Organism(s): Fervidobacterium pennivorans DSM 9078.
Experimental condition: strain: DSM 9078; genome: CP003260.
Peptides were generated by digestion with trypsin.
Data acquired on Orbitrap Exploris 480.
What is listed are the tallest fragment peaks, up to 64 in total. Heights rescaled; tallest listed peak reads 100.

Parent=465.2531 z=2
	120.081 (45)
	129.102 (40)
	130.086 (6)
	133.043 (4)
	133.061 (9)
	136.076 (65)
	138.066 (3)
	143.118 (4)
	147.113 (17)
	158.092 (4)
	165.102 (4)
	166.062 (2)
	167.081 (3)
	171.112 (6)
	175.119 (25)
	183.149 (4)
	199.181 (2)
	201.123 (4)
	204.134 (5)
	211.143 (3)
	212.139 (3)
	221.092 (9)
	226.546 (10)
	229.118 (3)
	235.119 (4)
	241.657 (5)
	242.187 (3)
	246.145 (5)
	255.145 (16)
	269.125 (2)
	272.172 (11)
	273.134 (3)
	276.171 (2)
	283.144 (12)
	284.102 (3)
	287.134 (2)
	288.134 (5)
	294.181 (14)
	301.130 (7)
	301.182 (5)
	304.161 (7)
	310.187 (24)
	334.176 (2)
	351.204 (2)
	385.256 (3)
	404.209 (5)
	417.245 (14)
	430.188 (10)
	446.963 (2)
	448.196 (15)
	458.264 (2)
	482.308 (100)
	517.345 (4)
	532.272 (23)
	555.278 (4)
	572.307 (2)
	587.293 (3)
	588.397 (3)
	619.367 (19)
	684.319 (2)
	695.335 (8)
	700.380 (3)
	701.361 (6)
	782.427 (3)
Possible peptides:
- FYHPLPR (99%)
Mods: none
Mass error: -0.3 ppm
Bond coverage: 6 of 6
From protein: Aspartate carbamoyltransferase (Ferpe_0278, H9UA76)
Position in protein: 287-293
Organism: Fervidobacterium pennivorans
Observed mass: 928.492 Da
Peak identities: 120.08 -> imm F, 136.08 -> imm Y, 158.09 -> y1-NH3, 175.12 -> y1, 183.15 -> int(PL-CO), 211.14 -> int(PL), 235.12 -> int(HP), 241.66 -> y4 2+, 255.15 -> y2-NH3, 272.17 -> y2, 273.13 -> int(YH-CO), 283.14 -> a2, 301.13 -> int(YH), 310.19 -> y5 2+, 385.26 -> y3, 430.19 -> b3-H2O, 448.20 -> b3, 482.31 -> y4, 619.37 -> y5, 782.43 -> y6